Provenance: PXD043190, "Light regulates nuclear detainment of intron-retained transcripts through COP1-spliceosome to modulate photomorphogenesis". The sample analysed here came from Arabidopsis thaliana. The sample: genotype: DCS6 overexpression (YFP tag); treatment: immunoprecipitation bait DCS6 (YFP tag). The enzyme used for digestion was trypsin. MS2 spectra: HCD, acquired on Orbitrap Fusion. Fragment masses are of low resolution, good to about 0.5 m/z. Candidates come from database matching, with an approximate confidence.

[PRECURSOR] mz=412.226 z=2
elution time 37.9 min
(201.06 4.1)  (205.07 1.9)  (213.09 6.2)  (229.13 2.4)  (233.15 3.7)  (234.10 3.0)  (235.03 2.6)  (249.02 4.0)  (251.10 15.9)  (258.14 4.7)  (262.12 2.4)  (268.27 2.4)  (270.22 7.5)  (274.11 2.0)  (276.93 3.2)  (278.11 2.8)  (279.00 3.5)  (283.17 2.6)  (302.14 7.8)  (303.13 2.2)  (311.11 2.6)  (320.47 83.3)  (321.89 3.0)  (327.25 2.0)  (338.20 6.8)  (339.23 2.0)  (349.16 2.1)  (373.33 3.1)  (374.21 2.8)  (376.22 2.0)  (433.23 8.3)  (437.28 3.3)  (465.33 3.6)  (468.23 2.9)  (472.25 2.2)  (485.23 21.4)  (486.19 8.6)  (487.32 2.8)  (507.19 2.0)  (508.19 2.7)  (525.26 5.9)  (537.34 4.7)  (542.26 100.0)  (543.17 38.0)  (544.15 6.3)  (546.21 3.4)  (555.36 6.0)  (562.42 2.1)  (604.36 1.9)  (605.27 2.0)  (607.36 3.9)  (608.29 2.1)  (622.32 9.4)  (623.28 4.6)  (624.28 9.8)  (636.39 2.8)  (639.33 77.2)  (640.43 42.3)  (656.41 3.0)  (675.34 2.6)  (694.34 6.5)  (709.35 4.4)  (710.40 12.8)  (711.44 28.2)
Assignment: IAPGFYR
Match confidence: 0.99
Modifications: none
Monoisotopic mass: 822.4388 Da
Intensity explained: 64%
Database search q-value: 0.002
Assigned peaks: 320.47 [y5²⁺]; 338.20 [y2]; 485.23 [y3]; 525.26 [y4-NH3]; 542.26 [y4]; 543.17 [y4+i]; 622.32 [y5-NH3]; 623.28 [y5-NH3+i]; 639.33 [y5]; 640.43 [y5+i]; 710.40 [y6]